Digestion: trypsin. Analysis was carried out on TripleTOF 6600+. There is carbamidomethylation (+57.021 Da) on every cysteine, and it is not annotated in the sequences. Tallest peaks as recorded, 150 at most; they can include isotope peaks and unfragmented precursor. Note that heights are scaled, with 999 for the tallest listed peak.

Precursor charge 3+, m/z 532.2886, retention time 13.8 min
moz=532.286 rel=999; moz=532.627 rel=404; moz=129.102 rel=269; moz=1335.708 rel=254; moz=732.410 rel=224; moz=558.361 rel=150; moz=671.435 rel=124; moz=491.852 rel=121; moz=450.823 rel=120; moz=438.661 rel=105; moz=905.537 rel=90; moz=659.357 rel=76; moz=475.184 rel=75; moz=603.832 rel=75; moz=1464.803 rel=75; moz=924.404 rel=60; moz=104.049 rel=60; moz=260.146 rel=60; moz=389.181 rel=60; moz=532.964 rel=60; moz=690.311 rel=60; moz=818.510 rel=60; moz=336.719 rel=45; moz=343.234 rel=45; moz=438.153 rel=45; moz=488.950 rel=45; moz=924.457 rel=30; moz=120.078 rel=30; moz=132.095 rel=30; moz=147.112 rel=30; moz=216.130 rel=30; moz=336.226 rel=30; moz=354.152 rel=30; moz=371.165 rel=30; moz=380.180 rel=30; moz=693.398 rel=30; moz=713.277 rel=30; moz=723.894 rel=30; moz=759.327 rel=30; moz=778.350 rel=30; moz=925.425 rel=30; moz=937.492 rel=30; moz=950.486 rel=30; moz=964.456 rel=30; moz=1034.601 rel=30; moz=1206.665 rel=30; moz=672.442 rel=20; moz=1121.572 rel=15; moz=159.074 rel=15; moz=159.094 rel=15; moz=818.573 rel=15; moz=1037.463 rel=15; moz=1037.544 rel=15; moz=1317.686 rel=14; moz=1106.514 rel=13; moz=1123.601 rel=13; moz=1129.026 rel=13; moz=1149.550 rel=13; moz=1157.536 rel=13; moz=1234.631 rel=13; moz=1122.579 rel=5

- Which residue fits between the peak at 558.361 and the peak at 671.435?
  The step is 113.074; leucine or isoleucine (L/I) has residue mass 113.084 and matches it.

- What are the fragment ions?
  * 147.11 = y1 +K
* 343.23 = y3 +PV
* 558.36 = y5 +SK
* 671.44 = y6 +L
* 336.23 = y6²⁺
* 818.51 = y7 +F
* 905.54 = y8 +S
* 1034.60 = y9 +E
* 1206.67 = y11 +TA
* 603.83 = y11²⁺
* 1335.71 = y12 +E
* 732.41 = y13²⁺ +K
* 260.15 = b2 +MK
* 389.18 = b3 +E
* 690.31 = b6 +TAE
* 924.40 = b8 +SF
* 129.10 = y1-H2O
* 1317.69 = y12-H2O
* 659.36 = y12-H2O²⁺
* 723.89 = y13-NH3²⁺
* 759.33 = b7-H2O
* 1106.51 = b10-H2O
* 1234.63 = b11-H2O
* 532.29 = precursor³⁺
* 120.08 = immonium F
* 672.44 = y6 isotope

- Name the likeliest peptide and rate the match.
  MKETAESFLSKPVK
Reliability: confident, 99%

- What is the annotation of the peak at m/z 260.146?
  m/z: 260.146 | Ion: b2 | Description: the first 2 residues (MK), charge 1+

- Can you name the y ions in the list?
  y1, y3, y5, y6, y7, y8, y9, y11, y12 and y13.

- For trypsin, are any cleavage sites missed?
  No cut occurred after K2, so the count is 1.

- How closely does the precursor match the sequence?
  The calculated m/z is 532.2885, so the error is +0.2 ppm.